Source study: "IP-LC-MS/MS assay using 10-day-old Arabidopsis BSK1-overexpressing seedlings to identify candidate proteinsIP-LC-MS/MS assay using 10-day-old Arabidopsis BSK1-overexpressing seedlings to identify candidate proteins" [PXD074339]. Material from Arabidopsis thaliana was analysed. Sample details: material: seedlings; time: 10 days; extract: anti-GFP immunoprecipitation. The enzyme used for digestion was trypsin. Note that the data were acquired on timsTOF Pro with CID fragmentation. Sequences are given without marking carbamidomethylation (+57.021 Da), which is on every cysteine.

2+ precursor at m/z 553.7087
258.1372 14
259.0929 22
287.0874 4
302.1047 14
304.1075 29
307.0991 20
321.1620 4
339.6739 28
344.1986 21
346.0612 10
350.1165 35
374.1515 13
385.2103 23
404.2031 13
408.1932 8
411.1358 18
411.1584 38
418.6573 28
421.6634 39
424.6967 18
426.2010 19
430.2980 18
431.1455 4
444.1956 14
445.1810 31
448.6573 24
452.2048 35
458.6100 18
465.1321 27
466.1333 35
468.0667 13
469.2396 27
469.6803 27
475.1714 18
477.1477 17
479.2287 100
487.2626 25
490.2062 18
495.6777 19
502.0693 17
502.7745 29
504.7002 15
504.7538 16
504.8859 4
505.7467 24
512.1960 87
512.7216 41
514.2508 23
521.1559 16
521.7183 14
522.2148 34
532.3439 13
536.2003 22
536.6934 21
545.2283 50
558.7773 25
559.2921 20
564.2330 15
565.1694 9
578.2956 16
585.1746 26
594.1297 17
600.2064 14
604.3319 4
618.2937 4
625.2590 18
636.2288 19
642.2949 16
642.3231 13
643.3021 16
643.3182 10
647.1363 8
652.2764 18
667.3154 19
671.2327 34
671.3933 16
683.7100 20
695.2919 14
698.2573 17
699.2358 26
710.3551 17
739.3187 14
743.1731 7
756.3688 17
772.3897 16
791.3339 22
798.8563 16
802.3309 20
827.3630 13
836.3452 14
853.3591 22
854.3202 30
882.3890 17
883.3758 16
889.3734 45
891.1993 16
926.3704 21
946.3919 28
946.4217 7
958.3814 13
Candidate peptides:
  CGSCYANM[+15.9949]K 90%
Mass error: +3.4 ppm
Peak labels: {"y4": 479.2287, "y7": 889.3734, "a6": 671.2327, "y7^2": 445.1810, "y8": 946.3919, "b4": 465.1321, "b6": 699.2358, "y6": 802.3309, "y5-NH3": 625.2590, "y5": 642.2949, "y5-CH4SO": 578.2956, "y3": 408.1932, "b3-H2O": 287.0874}